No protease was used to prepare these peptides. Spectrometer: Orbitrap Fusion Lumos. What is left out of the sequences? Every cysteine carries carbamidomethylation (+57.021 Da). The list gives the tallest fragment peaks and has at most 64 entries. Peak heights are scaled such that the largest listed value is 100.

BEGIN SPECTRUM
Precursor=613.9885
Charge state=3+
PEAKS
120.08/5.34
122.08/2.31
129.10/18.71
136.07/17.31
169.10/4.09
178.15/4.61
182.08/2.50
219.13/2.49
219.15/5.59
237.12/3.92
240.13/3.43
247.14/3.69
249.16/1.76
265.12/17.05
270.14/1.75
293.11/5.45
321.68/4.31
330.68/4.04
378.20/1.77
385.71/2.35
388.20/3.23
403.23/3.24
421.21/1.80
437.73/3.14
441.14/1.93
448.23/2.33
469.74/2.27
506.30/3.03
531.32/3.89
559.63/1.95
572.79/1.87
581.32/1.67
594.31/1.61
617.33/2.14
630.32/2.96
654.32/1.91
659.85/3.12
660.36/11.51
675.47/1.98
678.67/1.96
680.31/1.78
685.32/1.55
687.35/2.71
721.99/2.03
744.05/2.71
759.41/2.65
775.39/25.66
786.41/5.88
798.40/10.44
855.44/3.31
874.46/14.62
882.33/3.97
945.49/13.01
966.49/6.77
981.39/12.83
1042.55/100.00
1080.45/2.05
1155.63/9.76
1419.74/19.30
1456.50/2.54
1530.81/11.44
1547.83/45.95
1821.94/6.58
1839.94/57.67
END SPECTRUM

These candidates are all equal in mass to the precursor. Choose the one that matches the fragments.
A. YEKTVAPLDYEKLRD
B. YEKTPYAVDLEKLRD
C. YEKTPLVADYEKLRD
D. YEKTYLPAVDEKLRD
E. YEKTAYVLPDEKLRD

The answer is YEKTYLPAVDEKLRD, option D. b and y ions matched to peaks: 9 for A, 9 for B, 9 for C, 20 for D and 11 for E.

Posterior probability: 99%
Marked peaks: 136.07 [imm. Y], 169.10 [PA internal], 265.12 [a2], 293.11 [b2], 321.68 [y5-H2O^2], 330.68 [y5^2], 378.20 [TYL internal], 388.20 [y6^2], 403.23 [y3], 421.21 [b3], 437.73 [y7^2], 448.23 [b7^2], 506.30 [KTYL internal], 531.32 [y4], 559.63 [y14^3], 659.85 [y11^2], 660.36 [y5], 685.32 [b5], 775.39 [y6], 798.40 [b6], 874.46 [y7], 945.49 [y8], 966.49 [b8], 1042.55 [y9], 1155.63 [y10], 1419.74 [y12], 1530.81 [y13-NH3], 1547.83 [y13], 1839.94 [precursor]